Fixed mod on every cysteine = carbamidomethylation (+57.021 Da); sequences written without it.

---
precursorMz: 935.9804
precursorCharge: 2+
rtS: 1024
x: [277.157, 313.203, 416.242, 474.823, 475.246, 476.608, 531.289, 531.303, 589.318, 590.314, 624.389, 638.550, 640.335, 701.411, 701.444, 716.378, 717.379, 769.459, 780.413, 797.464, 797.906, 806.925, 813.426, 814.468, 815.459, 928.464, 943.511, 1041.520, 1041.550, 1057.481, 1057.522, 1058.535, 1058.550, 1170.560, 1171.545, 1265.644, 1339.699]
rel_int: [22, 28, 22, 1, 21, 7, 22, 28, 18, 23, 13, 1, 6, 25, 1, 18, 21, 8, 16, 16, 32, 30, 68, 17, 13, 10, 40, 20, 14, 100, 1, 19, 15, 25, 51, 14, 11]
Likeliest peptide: AGALFQLLEDPGQAVADR [highly likely]
Mods: none
Elemental formula: C82H131N23O27
Theoretical neutral mass: 1869.9585 Da
Error: -6.5 ppm
Share of listed intensity explained: 49%
Cleavages seen: 6 of 17
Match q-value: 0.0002
Protein match: Tubulin polyglutamylase complex subunit 1 (Tpgs1, Q99MS8)
Location: 210-227
Species: Mus musculus
Measured neutral mass: 1869.946 Da
Matched peaks: 1057.481: y10, 813.426: y8, 943.511: b9, 1170.560: y11, 701.411: b7, 531.289: y5, 1041.520: b10-NH3, 716.378: y7, 814.468: b8, 797.464: b8-NH3, 1058.550: b10, 1265.644: y12-H2O, 928.464: y9

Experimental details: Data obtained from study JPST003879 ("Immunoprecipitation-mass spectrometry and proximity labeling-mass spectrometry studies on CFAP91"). Taxon: Mus musculus. The sample: method: nanoLC-MS/MS, timsTOF Pro. Cleavage enzyme: trypsin.